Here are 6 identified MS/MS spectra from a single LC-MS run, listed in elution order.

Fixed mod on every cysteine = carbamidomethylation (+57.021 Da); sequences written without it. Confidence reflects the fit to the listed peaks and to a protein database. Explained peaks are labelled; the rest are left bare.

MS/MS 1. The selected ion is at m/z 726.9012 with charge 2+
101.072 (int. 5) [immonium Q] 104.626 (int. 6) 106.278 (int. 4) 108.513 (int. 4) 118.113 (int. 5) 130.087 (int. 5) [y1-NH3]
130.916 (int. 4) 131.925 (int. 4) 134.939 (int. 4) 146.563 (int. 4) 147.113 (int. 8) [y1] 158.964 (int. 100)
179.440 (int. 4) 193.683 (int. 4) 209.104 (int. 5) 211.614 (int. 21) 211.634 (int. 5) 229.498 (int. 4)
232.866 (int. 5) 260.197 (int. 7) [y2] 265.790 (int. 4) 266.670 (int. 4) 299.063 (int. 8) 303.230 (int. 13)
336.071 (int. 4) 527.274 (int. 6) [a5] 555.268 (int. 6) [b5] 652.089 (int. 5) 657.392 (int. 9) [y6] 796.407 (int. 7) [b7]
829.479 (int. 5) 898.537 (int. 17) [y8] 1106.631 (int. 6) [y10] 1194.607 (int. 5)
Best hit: FAQAHLQPNSVLK - 0.90
Protein: Penicillin-binding protein 4 (pbp, P74200); Residues: 273-285

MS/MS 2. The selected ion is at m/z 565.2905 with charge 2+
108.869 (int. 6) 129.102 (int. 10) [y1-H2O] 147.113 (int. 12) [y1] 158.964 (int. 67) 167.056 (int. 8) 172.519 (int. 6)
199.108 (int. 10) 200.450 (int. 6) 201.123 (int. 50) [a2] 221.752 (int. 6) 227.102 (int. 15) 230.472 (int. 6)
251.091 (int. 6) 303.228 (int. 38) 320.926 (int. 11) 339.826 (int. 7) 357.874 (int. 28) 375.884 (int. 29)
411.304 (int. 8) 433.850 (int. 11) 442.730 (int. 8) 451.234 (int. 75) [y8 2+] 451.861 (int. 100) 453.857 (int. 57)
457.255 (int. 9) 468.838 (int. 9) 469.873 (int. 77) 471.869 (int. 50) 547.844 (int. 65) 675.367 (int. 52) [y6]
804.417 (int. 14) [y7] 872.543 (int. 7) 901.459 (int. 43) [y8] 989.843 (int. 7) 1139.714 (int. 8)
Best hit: DLPETGEQLK - 0.90
Protein: Slr0962 protein (slr0962, P72852); Residues: 140-149

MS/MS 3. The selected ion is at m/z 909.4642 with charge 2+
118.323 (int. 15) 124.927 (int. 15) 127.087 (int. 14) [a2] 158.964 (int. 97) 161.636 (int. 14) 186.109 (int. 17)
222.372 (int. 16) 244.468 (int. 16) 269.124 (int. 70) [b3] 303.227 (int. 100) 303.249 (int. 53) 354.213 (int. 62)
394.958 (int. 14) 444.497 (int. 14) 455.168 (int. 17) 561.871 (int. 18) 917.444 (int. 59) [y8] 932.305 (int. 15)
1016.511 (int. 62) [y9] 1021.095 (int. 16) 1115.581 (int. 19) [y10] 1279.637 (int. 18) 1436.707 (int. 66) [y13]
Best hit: GPNIGTYVVGVNAHEYK - 0.90
Protein: Glyceraldehyde-3-phosphate dehydrogenase 2 (gap2, P80505); Residues: 126-142

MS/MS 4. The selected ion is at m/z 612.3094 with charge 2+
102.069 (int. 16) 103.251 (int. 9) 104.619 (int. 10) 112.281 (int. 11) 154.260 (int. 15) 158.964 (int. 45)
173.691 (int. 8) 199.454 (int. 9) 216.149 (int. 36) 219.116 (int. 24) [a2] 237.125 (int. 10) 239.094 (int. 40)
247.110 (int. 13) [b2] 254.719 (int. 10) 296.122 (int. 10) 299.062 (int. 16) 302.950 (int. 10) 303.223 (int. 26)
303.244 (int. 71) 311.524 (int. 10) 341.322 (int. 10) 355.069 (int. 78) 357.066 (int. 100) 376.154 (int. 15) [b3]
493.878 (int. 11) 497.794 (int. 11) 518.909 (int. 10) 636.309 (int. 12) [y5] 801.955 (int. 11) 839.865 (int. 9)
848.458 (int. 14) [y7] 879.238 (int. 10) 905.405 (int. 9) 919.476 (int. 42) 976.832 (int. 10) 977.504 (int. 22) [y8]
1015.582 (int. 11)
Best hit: M[+15.9949]VEVIEAFNR - 0.90
Protein: Sll1785 protein (sll1785, P73600); Residues: 251-260

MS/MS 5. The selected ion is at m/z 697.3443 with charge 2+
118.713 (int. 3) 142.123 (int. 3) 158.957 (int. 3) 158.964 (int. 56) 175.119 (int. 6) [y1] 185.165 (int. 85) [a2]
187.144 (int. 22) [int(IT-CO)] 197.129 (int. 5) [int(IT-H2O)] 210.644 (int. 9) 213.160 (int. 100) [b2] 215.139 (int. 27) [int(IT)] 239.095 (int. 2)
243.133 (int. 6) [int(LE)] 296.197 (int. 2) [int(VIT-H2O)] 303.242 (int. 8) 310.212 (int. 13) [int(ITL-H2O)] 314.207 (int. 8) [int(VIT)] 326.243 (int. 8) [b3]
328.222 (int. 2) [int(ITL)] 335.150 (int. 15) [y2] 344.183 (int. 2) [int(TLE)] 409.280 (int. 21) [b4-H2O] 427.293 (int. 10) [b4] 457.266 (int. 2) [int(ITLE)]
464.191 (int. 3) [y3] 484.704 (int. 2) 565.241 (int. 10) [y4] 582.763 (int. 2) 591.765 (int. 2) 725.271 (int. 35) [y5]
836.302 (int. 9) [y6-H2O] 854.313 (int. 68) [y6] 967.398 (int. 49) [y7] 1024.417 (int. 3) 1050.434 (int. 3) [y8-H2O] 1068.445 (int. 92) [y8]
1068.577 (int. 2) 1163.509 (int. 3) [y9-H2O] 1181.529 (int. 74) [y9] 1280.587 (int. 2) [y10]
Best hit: LVITLECTECR - 0.99
Protein: Large ribosomal subunit protein bL33 (rpmG, P48958); Residues: 10-20

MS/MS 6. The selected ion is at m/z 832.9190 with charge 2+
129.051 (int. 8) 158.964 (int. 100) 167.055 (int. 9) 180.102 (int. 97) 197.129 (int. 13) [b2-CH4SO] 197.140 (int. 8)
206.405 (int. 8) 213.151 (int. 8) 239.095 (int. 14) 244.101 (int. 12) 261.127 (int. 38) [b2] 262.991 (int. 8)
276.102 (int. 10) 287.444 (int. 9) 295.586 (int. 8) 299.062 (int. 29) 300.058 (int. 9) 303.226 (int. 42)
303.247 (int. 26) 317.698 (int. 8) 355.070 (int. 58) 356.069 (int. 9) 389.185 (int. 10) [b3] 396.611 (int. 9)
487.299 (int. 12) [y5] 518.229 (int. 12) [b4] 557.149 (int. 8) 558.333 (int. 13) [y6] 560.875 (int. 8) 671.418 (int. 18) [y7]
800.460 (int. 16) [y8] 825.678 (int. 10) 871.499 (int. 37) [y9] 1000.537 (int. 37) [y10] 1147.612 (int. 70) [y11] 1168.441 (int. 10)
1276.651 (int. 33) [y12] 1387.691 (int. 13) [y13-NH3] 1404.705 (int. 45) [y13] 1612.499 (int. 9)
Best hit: LM[+15.9949]QEFEAELAALGAR - 0.99

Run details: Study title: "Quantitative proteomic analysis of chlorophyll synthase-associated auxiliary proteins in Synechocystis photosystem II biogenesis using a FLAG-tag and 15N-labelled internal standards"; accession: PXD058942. Sample: Synechocystis sp. PCC 6803. Recorded for this sample: strain: FLAG-ChlG/ΔchlG/ΔhliC; genotype: FLAG-tagged ChlG, chlG deletion, hliC knockout; material: thylakoid membranes; treatment: high light (300 µmol photons m-2 s-1); time: 2 h high light; medium: BG11; extract: anti-FLAG pulldown of FLAG-ChlG complexes. The peptides result from digestion with trypsin. Run on Q Exactive HF.